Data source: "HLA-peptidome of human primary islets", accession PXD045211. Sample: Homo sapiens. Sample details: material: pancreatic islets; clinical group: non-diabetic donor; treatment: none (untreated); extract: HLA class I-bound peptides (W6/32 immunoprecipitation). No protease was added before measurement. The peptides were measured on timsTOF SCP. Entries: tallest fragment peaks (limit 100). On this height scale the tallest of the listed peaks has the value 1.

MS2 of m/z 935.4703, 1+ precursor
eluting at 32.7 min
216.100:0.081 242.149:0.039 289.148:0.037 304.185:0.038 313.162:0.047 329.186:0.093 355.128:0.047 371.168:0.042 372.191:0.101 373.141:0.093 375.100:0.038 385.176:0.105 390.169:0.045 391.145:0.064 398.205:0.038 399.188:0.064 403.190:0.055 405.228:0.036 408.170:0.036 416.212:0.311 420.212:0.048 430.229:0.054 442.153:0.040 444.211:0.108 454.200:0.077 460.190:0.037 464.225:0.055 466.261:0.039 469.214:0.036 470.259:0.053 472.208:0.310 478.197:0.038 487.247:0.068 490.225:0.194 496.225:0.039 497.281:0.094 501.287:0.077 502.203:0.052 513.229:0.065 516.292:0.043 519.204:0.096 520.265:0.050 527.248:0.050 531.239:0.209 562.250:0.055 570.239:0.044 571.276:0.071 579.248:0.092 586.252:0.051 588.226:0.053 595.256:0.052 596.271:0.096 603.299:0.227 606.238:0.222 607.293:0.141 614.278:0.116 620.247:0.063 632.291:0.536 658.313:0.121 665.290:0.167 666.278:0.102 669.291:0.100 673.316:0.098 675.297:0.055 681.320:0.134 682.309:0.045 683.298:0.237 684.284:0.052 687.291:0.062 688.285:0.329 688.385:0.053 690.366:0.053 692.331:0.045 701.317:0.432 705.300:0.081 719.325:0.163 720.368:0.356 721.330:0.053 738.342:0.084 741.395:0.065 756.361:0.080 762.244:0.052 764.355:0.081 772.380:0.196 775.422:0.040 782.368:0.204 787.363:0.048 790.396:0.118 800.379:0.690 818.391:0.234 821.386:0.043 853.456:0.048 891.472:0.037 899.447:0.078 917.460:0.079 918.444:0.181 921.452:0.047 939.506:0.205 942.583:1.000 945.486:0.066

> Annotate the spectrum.
216.100 b2 | 304.185 y3 | 329.186 b3 | 391.145 int(SDTS) | 398.205 b4-H2O | 399.188 b4-NH3 | 405.228 y4 | 416.212 b4 | 444.211 int(QISD) | 513.229 b5-H2O | 520.265 y5 | 531.239 b5 | 607.293 y6 | 614.278 b6-H2O | 632.291 b6 | 701.317 b7-H2O | 719.325 b7 | 720.368 y7 | 790.396 a8 | 800.379 b8-H2O | 818.391 b8 | 917.460 prec-H2O | 918.444 prec-NH3

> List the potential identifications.
SQISDTSVV
Confidence: confident, 99%